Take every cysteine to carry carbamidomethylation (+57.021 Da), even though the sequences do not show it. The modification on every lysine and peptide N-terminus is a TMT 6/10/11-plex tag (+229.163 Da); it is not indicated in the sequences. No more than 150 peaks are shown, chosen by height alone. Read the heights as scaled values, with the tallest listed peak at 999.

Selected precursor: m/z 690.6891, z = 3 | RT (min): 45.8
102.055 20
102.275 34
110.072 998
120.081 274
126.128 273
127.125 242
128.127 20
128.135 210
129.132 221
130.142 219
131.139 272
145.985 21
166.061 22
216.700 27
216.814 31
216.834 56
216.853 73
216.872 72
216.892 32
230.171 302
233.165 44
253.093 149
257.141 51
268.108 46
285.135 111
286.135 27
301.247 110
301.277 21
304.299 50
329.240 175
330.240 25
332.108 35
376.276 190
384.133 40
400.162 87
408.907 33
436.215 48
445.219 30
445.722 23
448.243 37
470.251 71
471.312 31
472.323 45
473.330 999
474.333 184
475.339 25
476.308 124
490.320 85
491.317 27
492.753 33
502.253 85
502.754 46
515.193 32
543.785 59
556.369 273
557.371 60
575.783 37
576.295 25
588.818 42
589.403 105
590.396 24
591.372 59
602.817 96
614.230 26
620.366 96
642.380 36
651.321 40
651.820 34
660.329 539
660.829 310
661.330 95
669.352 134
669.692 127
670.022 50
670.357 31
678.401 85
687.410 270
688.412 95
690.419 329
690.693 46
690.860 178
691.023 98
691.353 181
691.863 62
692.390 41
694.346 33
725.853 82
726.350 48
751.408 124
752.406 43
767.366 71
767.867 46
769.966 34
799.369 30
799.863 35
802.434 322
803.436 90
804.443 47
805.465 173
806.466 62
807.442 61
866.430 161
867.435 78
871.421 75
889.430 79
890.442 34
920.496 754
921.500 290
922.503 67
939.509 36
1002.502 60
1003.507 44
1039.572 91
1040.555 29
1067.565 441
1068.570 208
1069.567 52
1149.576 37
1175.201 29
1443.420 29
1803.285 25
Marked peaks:
376.276 y1 +K
473.330 y2 +P
620.366 y3 +M(+15.99)
751.408 y4 +M
866.430 y5 +D
502.253 y6++ +H
575.783 y7++ +F
871.421 y12++
329.240 b1 +V
476.308 b2 +F
805.465 b5 +ITD
920.496 b6 +D
1067.565 b7 +F
602.817 b8++ +H
660.329 b9++ +D
725.853 b10++ +M
799.369 b11++ +M(+15.99)
556.369 y3-CH4SO
687.410 y4-CH4SO
802.434 y5-CH4SO
470.251 y6-CH4SO++
543.785 y7-CH4SO++
651.321 b9-H2O++
301.247 a1
1039.572 a7
669.352 precursor-CH4SO+++
690.693 precursor+++
253.093 int. HD
257.141 int. FH-CO
285.135 int. FH
332.108 int. TDD
384.133 int. HDM
400.162 int. DFH
515.193 int. DDFH
110.072 imm H
120.081 imm F
230.171 whole tag
126.128 reporter
127.125 reporter
128.127 reporter
128.135 reporter
129.132 reporter
130.142 reporter
131.139 reporter
286.135 int. FH M+1
330.240 b1 M+1
474.333 y2 M+1
475.339 y2 M+2
502.754 y6++ M+1
557.371 y3-CH4SO M+1
651.820 b9-H2O++ M+1
660.829 b9++ M+1
661.330 b9++ M+2
669.692 precursor-CH4SO+++ M+1
670.022 precursor-CH4SO+++ M+2
670.357 precursor-CH4SO+++ M+3
688.412 y4-CH4SO M+1
691.023 precursor+++ M+1
691.353 precursor+++ M+2
726.350 b10++ M+1
752.406 y4 M+1
803.436 y5-CH4SO M+1
804.443 y5-CH4SO M+2
806.466 b5 M+1
867.435 y5 M+1
921.500 b6 M+1
922.503 b6 M+2
1068.570 b7 M+1
1069.567 b7 M+2
Proposed peptides:
1. VFITDDFHDMM(+15.99)PK, 0.99
PTMs: oxidation on M11
Calculated mass: 2069.0368 Da
Precursor mass error: +4.2 ppm
Intensity explained: 81%
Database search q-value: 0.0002
Measured neutral mass: 2069.045 Da
Another precursor seems to contribute: MSPNETLFLESTNK, 3+, precursor 690.37. Ions: b2 448.243, y2 490.320, y3 591.372, y4 678.401, y5 807.442, b6 889.430

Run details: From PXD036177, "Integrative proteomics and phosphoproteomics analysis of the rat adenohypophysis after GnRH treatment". The sample was obtained from Rattus norvegicus. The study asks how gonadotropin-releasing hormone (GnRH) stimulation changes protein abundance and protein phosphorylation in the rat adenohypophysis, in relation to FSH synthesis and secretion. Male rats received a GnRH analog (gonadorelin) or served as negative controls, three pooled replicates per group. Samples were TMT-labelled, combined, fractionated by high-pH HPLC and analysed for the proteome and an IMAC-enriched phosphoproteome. Conditions of this sample: material: adenohypophysis; multiplexed conditions: negative control and GnRH (gonadorelin) treated. Digest: trypsin. Acquisition: HCD on Q Exactive HF.